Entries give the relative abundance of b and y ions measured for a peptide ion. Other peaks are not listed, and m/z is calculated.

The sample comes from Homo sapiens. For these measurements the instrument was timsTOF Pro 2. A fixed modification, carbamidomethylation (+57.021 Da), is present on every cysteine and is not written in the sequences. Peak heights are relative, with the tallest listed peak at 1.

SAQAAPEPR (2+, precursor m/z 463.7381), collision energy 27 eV
• 768.400 | 0.286 = y7
• 640.341 | 0.325 = y6
• 569.304 | 0.727 = y5
• 498.267 | 1.000 = y4
• 287.135 | 0.299 = b3
• 272.172 | 0.883 = y2

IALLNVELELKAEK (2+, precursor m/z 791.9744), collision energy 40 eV
• 1469.857 | 0.453 = y13
• 1436.836 | 0.172 = b13
• 1307.793 | 0.172 = b12
• 1285.736 | 1.000 = y11
• 1172.652 | 0.906 = y10
• 1108.661 | 0.188 = b10
• 1058.609 | 0.531 = y9
• 959.541 | 0.781 = y8
• 830.498 | 0.594 = y7
• 717.414 | 0.438 = y6
• 624.408 | 0.219 = b6
• 588.372 | 0.516 = y5
• 525.340 | 0.172 = b5
• 475.287 | 0.656 = y4
• 411.297 | 0.484 = b4
• 347.193 | 0.969 = y3
• 298.213 | 0.766 = b3
• 276.155 | 0.922 = y2

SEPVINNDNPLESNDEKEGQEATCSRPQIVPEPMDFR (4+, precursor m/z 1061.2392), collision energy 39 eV
• 1322.622 | 0.087 = b12
• 1238.091 | 0.205 = y21^2
• 1205.536 | 0.662 = b22^2
• 1174.044 | 0.331 = y20^2
• 1170.017 | 0.599 = b21^2
• 1012.956 | 1.000 = b18^2
• 983.443 | 0.276 = b9
• 952.461 | 0.433 = y16^2
• 891.403 | 0.189 = y7
• 742.888 | 0.079 = y12^2
• 526.287 | 0.425 = b5
• 446.205 | 0.488 = y7^2
• 437.214 | 0.197 = y3
• 413.203 | 0.197 = b4
• 322.187 | 0.417 = y2
• 314.135 | 0.764 = b3

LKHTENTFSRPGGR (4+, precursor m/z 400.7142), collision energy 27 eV
• 824.426 | 0.083 = b7
• 776.416 | 0.069 = y7
• 723.378 | 0.033 = b6
• 629.348 | 0.241 = y6
• 611.302 | 0.323 = y11^2
• 609.336 | 0.251 = b5
• 560.778 | 0.139 = y10^2
• 496.257 | 0.399 = y9^2
• 486.251 | 0.036 = b8^2
• 480.293 | 0.076 = b4
• 439.236 | 0.343 = y8^2
• 388.712 | 0.555 = y7^2
• 386.215 | 1.000 = y4
• 379.245 | 0.086 = b3
• 362.193 | 0.125 = b6^2
• 315.178 | 0.281 = y6^2
• 305.171 | 0.135 = b5^2
• 289.162 | 0.287 = y3
• 232.140 | 0.083 = y2

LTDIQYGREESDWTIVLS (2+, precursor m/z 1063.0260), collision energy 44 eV
• 1694.766 | 0.382 = b14
• 1593.718 | 0.691 = b13
• 1407.639 | 0.323 = b12
• 1292.612 | 0.412 = b11
• 1205.580 | 0.338 = b10
• 1076.537 | 0.456 = b9
• 734.372 | 0.427 = b6
• 571.309 | 0.162 = b5
• 431.286 | 0.206 = y4
• 330.166 | 0.456 = b3
• 318.202 | 1.000 = y3

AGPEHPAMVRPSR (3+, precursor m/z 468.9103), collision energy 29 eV
• 1179.605 | 0.108 = y10
• 913.504 | 0.060 = y8
• 816.451 | 0.065 = y7
• 745.414 | 0.082 = y6
• 667.343 | 0.193 = y12^2
• 660.310 | 0.196 = b7
• 638.833 | 0.085 = y11^2
• 615.806 | 0.259 = b12^2
• 590.306 | 0.412 = y10^2
• 572.290 | 0.060 = b11^2
• 525.785 | 0.142 = y9^2
• 515.305 | 0.062 = y4
• 492.220 | 0.116 = b5
• 457.255 | 1.000 = y8^2
• 408.729 | 0.031 = y7^2
• 373.211 | 0.153 = y6^2
• 359.204 | 0.202 = y3
• 307.690 | 0.281 = y5^2

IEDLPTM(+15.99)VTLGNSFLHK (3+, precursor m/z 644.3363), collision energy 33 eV
• 1460.757 | 0.111 = y13
• 1363.704 | 0.456 = y12
• 1115.621 | 0.522 = y10
• 1016.552 | 0.878 = y9
• 915.505 | 0.567 = y8
• 915.449 | 0.122 = b8
• 802.421 | 0.622 = y7
• 787.424 | 0.444 = y14^2
• 730.882 | 0.289 = y13^2
• 631.832 | 0.144 = y11^2
• 631.356 | 0.400 = y5
• 544.324 | 0.178 = y4
• 471.245 | 0.144 = b4
• 397.256 | 1.000 = y3
• 358.161 | 0.422 = b3
• 284.172 | 0.400 = y2

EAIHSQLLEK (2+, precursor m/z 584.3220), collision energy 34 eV
• 1021.531 | 0.364 = b9
• 967.557 | 0.231 = y8
• 892.489 | 0.190 = b8
• 854.473 | 0.273 = y7
• 779.405 | 0.769 = b7
• 717.414 | 1.000 = y6
• 666.321 | 0.868 = b6
• 630.382 | 0.298 = y5
• 538.262 | 0.223 = b5
• 451.230 | 0.479 = b4
• 389.239 | 0.834 = y3
• 276.155 | 0.339 = y2
• 201.087 | 0.595 = b2